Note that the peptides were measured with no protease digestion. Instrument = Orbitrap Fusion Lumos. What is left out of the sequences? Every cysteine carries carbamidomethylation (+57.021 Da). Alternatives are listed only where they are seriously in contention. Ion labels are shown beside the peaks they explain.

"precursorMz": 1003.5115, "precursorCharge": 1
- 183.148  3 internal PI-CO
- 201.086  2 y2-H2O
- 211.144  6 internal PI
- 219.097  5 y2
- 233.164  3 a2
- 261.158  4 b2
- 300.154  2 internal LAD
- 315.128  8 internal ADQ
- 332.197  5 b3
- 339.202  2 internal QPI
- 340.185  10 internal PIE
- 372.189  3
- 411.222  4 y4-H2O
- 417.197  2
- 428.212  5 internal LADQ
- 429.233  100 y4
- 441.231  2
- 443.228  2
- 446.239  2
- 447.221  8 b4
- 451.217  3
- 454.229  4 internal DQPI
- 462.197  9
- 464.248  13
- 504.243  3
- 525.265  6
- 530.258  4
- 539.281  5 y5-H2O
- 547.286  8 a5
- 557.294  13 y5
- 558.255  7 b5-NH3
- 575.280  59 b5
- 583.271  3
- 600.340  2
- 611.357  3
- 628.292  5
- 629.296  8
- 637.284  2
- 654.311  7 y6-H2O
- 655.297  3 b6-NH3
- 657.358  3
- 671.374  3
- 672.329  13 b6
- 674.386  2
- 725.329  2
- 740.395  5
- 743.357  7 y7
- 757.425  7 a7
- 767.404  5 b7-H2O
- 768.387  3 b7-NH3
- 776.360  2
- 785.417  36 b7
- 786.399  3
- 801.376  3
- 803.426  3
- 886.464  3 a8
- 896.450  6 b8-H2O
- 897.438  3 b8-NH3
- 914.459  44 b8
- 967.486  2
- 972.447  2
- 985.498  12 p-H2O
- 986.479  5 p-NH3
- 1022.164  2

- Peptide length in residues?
  Residues: 9.

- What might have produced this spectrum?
  FLADQPIEA
Reliability: confident, 99%

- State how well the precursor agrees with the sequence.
  Theoretical m/z 1003.5095; mass error +2.0 ppm.